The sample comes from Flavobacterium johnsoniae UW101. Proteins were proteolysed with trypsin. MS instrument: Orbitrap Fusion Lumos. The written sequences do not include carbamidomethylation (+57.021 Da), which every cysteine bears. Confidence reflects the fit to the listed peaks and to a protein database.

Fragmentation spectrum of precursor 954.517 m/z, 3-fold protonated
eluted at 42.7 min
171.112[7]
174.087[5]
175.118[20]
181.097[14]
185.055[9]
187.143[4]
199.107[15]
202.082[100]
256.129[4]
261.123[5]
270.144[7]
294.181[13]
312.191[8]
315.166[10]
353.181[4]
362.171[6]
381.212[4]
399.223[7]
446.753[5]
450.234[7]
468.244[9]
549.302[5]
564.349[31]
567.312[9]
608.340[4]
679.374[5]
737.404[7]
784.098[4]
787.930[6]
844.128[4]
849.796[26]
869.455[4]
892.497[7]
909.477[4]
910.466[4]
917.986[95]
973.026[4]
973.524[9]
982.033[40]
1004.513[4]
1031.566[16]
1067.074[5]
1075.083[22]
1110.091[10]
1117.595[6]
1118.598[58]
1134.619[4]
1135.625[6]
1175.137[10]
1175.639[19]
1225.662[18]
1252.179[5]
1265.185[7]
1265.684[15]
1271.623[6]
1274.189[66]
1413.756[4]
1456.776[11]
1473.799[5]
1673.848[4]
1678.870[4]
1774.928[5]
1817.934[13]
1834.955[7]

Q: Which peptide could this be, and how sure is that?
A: SNIPTISSVKPYTPLELEGRDLYIR (0.99)

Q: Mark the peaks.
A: internal PT-CO 171.112 | a2 174.087 | y1 175.118 | internal PT-H2O 181.097 | b2-NH3 185.055 | internal PT 199.107 | b2 202.082 | internal PY 261.123 | internal IPT-H2O 294.181 | internal IPT 312.191 | b3 315.166 | internal PYT 362.171 | internal PTIS 399.223 | y7++ 446.753 | y4 564.349 | b6-H2O 608.340 | y5 679.374 | y12++ 737.404 | y13++ 787.930 | y22+++ 849.796 | y14++ 869.455 | y7 892.497 | y15-NH3++ 909.477 | y15++ 917.986 | y16-H2O++ 973.026 | y16-NH3++ 973.524 | y16++ 982.033 | y8-NH3 1004.513 | y17++ 1031.566 | y18++ 1075.083 | y19-NH3++ 1110.091 | y9-NH3 1117.595 | y19++ 1118.598 | y9 1134.619 | y20++ 1175.137 | y20++ isotope 1175.639 | y21++ 1225.662 | y22-H2O++ 1265.185 | y22-NH3++ 1265.684 | y22++ 1274.189 | y12-NH3 1456.776 | y12 1473.799 | y15-NH3 1817.934 | y15 1834.955